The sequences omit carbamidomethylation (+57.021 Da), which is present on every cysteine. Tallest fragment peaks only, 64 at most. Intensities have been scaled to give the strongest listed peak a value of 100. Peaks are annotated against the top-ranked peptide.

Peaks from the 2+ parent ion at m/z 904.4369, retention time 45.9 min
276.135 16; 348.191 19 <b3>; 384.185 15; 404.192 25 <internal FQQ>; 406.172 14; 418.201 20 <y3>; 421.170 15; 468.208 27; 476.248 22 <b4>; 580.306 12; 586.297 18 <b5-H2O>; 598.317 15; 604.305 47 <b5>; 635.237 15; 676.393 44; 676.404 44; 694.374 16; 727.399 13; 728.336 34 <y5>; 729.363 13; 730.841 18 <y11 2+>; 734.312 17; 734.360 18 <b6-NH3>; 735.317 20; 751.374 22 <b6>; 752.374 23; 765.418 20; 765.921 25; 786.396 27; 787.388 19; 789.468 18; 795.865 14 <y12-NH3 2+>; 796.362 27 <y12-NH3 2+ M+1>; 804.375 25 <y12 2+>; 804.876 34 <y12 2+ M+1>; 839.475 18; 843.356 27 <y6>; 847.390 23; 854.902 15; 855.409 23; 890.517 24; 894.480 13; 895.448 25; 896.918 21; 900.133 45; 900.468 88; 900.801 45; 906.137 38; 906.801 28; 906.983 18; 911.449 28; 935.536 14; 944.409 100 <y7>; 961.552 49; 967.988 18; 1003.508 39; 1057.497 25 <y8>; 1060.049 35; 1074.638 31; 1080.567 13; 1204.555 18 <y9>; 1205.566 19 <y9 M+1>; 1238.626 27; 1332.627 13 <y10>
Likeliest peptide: SIFQQFITDYFENR, high, 99%
Chemical formula: C84H118N20O25; Bonds covered: 9 of 13; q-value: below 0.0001

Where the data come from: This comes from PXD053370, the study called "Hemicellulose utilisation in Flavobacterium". The biological material was derived from Flavobacterium sp. F52. Whole-cell proteomics of Flavobacterium strains grown on xyloglucan versus glucose as sole carbon source to identify the machinery for xyloglucan utilisation. Triplicate cultures were compared by label-free quantification, revealing an induced polysaccharide utilisation locus (XyGUL). The sample: strain: DSM2064 (UW101); material: whole cells; medium: minimal A medium with xyloglucan. Digest: trypsin. MS used: Orbitrap Fusion.